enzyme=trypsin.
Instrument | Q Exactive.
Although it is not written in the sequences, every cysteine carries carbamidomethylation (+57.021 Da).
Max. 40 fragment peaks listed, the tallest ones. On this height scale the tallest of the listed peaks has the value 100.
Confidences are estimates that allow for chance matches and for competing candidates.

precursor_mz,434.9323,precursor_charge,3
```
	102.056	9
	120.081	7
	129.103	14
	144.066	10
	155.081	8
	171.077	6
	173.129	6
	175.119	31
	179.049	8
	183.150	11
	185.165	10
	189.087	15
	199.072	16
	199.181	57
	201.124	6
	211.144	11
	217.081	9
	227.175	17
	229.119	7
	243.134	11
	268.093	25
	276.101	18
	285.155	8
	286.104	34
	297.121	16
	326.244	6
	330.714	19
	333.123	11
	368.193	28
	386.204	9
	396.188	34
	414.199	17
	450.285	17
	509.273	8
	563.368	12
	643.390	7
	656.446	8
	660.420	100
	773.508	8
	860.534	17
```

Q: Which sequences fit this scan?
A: LLDTSLPLFKR
Estimated probability: 0.99

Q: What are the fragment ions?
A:
120.081	imm. F
171.077	int(TS-H2O)
173.129	int(SL-CO)
175.119	y1
183.150	int(LP-CO)
189.087	int(TS)
199.072	int(DT-H2O)
199.181	a2
201.124	int(SL)
211.144	int(LP)
217.081	int(DT)
227.175	b2
229.119	int(LD)
330.714	y5 2+
450.285	y3
563.368	y4
643.390	y5-NH3
660.420	y5
773.508	y6
860.534	y7